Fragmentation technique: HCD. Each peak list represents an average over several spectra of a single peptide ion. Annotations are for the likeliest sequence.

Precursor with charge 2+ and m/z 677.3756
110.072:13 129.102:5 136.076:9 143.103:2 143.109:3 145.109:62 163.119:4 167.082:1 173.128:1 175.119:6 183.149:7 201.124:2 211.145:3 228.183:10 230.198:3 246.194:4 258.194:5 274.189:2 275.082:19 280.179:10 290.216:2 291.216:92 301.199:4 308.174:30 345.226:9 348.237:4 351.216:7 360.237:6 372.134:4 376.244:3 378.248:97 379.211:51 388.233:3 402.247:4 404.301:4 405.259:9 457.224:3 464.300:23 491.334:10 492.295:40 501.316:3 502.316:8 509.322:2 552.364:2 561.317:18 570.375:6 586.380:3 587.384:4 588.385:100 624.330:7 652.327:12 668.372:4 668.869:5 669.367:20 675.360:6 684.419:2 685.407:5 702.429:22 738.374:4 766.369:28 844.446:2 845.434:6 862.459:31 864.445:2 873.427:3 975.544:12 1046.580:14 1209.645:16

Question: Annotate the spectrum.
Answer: 291.216 is y1; 378.248 is y2; 491.334 is y3; 588.385 is y4; 702.429 is y5; 862.459 is y6; 975.544 is y7; 1046.580 is y8; 308.174 is b1; 379.211 is b2; 492.295 is b3; 652.327 is b4; 766.369 is b5; 274.189 is y1-NH3; 360.237 is y2-H2O; 570.375 is y4-H2O; 684.419 is y5-H2O; 685.407 is y5-NH3; 844.446 is y6-H2O; 280.179 is a1; 351.216 is a2; 464.300 is a3; 624.330 is a4; 738.374 is a5; 668.372 is p-H2O(2+); 668.869 is p-NH3(2+); 173.128 is IS-CO internal; 183.149 is PI-CO internal; 201.124 is IS internal; 211.145 is PI internal; 275.082 is C[Carbamidomethyl]N internal; 372.134 is C[Carbamidomethyl]NP internal; 136.076 is imm. Y; 145.109 is tag ion

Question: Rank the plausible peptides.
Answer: [iTRAQ4plex]-YAIC[Carbamidomethyl]NPISK[iTRAQ4plex]
Estimated probability: 99%

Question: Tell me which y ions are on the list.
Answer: y1, y2, y3, y4, y5, y6, y7 and y8.

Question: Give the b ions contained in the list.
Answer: b1, b2, b3, b4 and b5.

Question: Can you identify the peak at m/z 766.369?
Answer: mz=766.369; ion=b5; description=the first 5 residues (YAICN), charge 1+